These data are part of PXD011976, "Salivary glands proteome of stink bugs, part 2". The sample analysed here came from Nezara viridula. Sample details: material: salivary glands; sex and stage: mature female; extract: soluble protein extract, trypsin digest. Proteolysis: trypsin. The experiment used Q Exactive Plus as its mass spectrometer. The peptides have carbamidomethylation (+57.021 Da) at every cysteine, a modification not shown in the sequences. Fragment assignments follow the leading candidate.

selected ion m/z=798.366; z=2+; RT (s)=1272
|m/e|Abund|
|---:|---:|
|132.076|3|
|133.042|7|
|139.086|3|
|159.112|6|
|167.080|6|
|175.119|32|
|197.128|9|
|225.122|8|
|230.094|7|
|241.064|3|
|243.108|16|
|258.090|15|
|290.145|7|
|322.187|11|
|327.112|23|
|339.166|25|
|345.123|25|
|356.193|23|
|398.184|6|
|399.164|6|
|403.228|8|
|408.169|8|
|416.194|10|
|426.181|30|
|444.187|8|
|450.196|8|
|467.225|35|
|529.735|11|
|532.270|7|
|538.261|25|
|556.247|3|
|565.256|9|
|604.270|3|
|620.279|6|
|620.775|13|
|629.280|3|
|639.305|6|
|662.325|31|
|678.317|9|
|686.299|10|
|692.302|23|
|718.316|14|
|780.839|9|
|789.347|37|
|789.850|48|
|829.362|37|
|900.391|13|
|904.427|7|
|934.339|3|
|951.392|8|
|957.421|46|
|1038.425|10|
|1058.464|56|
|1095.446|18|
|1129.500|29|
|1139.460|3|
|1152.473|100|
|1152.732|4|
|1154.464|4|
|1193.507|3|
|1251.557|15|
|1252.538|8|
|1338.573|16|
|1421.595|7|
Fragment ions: y1 +R (175.119); y2 +D (290.145); y3 +L (403.228); y4 +E (532.270); y5 +C (692.302); y6 +H (829.362); y7 +A (900.391); y8 +G (957.421); y9 +T (1058.464); y9++ (529.735); y10 +A (1129.500); y10++ (565.256); y11++ +Q (629.280); y12++ +N (686.299); b2 +[Gln->pyro-Glu]-QI (225.122); b3 +N (339.166); b4 +Q (467.225); b5 +A (538.261); b6 +T (639.305); b9 +GAH (904.427); b11 +CE (1193.507); b13 +LD (1421.595); y10-H2O++ (556.247); y11-H2O++ (620.279); y11-NH3++ (620.775); b4-NH3 (450.196); b7-H2O (678.317); a2 (197.128); precursor-H2O++ (789.347); precursor-NH3++ (789.850); internal NQ (243.108); internal INQ (356.193); immonium C(cam) (133.042)
Best match: [Gln->pyro-Glu]-QINQATGAHCELDR [99%]
Molecular formula: C64H102N22O24S
Calculated monoisotopic mass: 1594.7158 Da
Share of listed intensity explained: 59%
Cleavages seen: 12 of 13
Neutral mass: 1594.717 Da
Likely interfering peptide: CPSVGGSCEPNEFR, 2+, precursor 798.33. Ions: b2 (258.090); y2 (322.187); b3 (345.123); b4 (444.187); y5 (662.325); b9 (934.339); y7 (951.392); y8 (1038.425); y9 (1095.446); y10 (1152.473); y12 (1338.573)